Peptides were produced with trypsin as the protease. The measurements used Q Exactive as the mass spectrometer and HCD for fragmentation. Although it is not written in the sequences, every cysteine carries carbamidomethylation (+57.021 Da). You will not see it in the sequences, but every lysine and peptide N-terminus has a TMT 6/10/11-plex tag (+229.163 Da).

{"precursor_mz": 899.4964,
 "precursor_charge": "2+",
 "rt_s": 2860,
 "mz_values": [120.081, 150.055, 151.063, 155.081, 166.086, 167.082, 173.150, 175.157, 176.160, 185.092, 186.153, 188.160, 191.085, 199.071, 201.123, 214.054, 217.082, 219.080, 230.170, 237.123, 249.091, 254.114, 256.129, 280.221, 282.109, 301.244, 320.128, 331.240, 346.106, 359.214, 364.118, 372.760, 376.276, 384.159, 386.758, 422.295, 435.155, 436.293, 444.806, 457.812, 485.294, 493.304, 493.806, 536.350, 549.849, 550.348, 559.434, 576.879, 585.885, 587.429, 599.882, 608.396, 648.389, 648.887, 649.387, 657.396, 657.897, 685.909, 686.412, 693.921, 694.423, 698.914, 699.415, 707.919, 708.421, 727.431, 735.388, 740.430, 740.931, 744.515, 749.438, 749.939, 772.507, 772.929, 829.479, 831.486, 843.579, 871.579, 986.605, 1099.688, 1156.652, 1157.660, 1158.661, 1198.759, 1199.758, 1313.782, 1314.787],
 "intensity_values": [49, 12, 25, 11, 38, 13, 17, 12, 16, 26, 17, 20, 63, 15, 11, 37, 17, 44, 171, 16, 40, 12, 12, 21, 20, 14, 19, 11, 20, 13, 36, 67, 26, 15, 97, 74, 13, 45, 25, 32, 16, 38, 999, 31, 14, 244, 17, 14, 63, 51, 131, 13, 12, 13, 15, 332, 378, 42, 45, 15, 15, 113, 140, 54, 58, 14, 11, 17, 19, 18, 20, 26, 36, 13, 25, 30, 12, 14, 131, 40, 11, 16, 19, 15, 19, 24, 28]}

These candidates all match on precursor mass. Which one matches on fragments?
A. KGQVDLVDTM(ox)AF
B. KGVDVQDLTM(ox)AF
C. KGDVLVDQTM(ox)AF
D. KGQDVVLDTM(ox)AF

Answer: A

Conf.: very high
Fragment ions: 120.08 [imm(F)], 166.09 [y1], 230.17 [intact tag], 237.12 [y2], 320.13 [internal TM(ox)A], 346.11 [internal DTM(ox)-H2O], 364.12 [internal DTM(ox)], 384.16 [y3], 435.16 [internal DTM(ox)A], 550.35 [b6 2+], 559.43 [a1], 587.43 [b1], 599.88 [b7 2+], 648.39 [b8-H2O 2+], 648.89 [b8-NH3 2+], 649.39 [b8-NH3 2+ isotope], 657.40 [b8 2+], 657.90 [b8 2+ isotope], 698.91 [b9-H2O 2+], 699.42 [b9-H2O 2+ isotope], 707.92 [b9 2+], 708.42 [b9 2+ isotope], 744.52 [a3], 772.51 [b3], 772.93 [b10-NH3 2+], 843.58 [a4], 871.58 [b4], 986.61 [b5], 1099.69 [b6], 1198.76 [b7], 1199.76 [b7 isotope], 1313.78 [b8], 1314.79 [b8 isotope]